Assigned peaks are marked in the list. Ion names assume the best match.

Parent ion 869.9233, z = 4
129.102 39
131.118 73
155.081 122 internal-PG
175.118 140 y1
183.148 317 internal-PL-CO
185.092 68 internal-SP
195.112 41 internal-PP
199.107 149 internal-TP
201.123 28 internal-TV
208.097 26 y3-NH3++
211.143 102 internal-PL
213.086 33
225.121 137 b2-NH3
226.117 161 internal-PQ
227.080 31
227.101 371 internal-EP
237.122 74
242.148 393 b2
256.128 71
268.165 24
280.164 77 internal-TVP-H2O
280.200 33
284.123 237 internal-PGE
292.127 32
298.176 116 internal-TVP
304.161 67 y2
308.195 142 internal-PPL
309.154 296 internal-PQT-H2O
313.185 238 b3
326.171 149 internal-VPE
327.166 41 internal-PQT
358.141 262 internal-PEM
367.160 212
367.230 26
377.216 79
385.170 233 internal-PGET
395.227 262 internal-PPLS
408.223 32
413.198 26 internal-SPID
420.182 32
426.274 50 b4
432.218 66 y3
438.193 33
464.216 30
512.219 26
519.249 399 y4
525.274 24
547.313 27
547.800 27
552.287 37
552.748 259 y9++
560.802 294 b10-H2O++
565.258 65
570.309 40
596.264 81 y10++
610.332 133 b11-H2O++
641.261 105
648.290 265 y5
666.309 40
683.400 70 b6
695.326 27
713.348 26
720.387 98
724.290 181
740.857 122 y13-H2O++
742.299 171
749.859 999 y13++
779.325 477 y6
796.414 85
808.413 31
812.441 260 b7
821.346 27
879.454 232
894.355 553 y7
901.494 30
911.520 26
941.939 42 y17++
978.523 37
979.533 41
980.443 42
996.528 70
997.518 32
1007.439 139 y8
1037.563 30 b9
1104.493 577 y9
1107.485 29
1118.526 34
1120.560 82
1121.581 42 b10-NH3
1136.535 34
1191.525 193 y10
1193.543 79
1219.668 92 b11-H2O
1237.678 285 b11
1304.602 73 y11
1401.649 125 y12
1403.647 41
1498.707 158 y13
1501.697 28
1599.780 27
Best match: LQALKEEPQTVPEMPGETPPLSPIDMESQER
Confidence in the match: secure, 99%
Next best: -
Mods: none
Intensity explained: 78%
Backbone bonds with an ion: 21 of 30
Residues the ladder does not order: L1-Q2, K5-E6, P8-Q9, T10-V11, P12-M14, P15-T18

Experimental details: Source species: Homo sapiens. The digesting enzyme was trypsin. How were the ions fragmented? By HCD.